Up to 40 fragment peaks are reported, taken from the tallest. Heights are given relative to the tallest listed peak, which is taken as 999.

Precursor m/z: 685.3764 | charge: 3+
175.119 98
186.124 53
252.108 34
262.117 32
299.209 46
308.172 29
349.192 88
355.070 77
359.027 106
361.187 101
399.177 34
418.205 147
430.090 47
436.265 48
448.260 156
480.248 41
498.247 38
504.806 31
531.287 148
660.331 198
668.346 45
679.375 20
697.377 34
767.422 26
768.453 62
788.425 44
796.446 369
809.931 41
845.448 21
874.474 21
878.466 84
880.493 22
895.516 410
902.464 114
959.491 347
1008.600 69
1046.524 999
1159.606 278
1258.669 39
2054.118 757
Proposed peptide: KGIHNFVVISGGGKELGGER
Estimated probability: 0.99
Lower-ranked matches: none
PTMs: none
Precursor error: +0.2 ppm
Matched intensity: 94%
Cleavages seen: 16 of 19
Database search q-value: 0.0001
Protein's organism: Nitrososphaera viennensis
Precursor neutral mass: 2053.107 Da
Annotated peaks: 175.119 is y1, 186.124 is b2, 252.108 is int. HN, 262.117 is int. NF, 299.209 is b3, 308.172 is int. GIH, 349.192 is b6^2+, 361.187 is y3, 399.177 is int. HNF, 418.205 is y4, 436.265 is b4, 448.260 is b8^2+, 480.248 is y10^2+, 498.247 is int. HNFV, 504.806 is b9^2+, 531.287 is y5, 660.331 is y6, 679.375 is y14^2+, 697.377 is b6, 768.453 is a7, 788.425 is y7, 796.446 is b7, 809.931 is y16^2+, 845.448 is y8, 878.466 is y17^2+, 895.516 is b8, 902.464 is y9, 959.491 is y10, 1008.600 is b9, 1046.524 is y11, 1159.606 is y12, 1258.669 is y13, 2054.118 is precursor

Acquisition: The sample material stems from Nitrososphaera viennensis EN76. Recorded for this sample: strain: EN76; material: cells; treatment: copper limitation (TETA chelator); time: 13 days; extract: TRIzol protein extract. Peptides were generated by digestion with trypsin. Spectrometer: Q Exactive Plus. Processing: isotope clusters collapsed and converted to charge 1; other peaks left as measured.